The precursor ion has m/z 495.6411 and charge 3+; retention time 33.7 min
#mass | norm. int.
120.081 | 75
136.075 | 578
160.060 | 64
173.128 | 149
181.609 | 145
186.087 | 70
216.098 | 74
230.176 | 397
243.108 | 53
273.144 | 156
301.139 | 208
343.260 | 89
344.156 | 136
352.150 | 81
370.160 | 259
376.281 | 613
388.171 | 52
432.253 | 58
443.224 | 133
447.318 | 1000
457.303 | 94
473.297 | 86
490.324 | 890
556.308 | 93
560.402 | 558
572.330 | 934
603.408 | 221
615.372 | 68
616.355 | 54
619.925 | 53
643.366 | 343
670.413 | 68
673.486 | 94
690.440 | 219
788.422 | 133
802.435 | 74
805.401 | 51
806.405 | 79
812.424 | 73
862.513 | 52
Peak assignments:
b3: 344.156
b4: 443.224
y4: 673.486
b5: 556.308
b2: 216.098
b8: 812.424
Possible identities:
1. TNQVLGQALLAK[+229.1629] | confident, 98%
Modifications: a TMT 6/10/11-plex tag on K12
Formula: C63[13C]4H118N17[15N]O19
Calculated mass: 1483.8925 Da
Precursor error: +6.0 ppm
Share of listed intensity explained: 7%
Protein's organism: Escherichia coli
Neutral mass: 1483.901 Da
Order taken from the database: T1-N2, G6-A8, L9-K12

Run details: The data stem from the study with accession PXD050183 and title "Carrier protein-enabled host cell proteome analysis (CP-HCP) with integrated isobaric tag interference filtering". The sample derives from Escherichia coli. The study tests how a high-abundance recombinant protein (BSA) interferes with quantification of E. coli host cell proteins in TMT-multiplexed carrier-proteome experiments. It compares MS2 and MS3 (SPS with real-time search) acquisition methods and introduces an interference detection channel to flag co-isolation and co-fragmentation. The protease here was trypsin. Instrument and fragmentation method: Orbitrap Fusion, HCD.